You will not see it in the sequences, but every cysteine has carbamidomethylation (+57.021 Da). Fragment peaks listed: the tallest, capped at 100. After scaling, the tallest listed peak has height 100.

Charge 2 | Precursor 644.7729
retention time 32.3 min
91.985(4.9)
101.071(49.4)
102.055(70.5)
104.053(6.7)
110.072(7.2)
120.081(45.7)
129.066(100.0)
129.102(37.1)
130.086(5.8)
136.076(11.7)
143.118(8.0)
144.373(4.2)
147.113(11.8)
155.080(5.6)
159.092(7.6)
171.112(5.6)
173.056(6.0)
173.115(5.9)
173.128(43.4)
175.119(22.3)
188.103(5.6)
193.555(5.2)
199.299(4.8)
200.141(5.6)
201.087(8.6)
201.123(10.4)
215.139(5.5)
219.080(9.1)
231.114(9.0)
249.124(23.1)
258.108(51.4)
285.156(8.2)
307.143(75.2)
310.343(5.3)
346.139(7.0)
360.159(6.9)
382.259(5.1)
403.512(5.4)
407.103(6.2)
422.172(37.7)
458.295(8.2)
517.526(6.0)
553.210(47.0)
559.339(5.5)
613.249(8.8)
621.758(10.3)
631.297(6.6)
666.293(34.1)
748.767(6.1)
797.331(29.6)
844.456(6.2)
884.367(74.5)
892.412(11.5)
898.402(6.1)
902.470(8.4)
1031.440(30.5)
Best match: GAEFSMIMDCK (0.99)
PTMs: only the fixed ones
Molecular formula: C53H85N13O18S3
Calculated monoisotopic mass: 1287.5298 Da
Precursor error: +1.1 ppm
Share of listed intensity explained: 70%
Bond coverage: 9 of 10
From protein: Protein RCC2 (RCC2, Q9P258)
Protein positions: 262-272
Species: Homo sapiens
Precursor neutral mass: 1287.531 Da
Labelled peaks:
  101.071 a2
  102.055 E immonium
  104.053 M immonium
  120.081 F immonium
  129.066 b2
  129.102 y1-H2O
  130.086 y1-NH3
  147.113 y1
  201.087 internal-AE
  219.080 internal-SM
  258.108 b3
  307.143 y2
  360.159 internal-IMD
  407.103 internal-MDC
  422.172 y3
  553.210 y4
  666.293 y5
  797.331 y6
  884.367 y7
  1031.440 y8

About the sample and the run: Sample from Homo sapiens. Recorded for this sample: run type: fraction series; strain: Hep3B; material: cells; health: hepatocellular carcinoma; method: Q Exactive, data-dependent LC-MS/MS; fraction: fraction 4. Fragmentation type: HCD.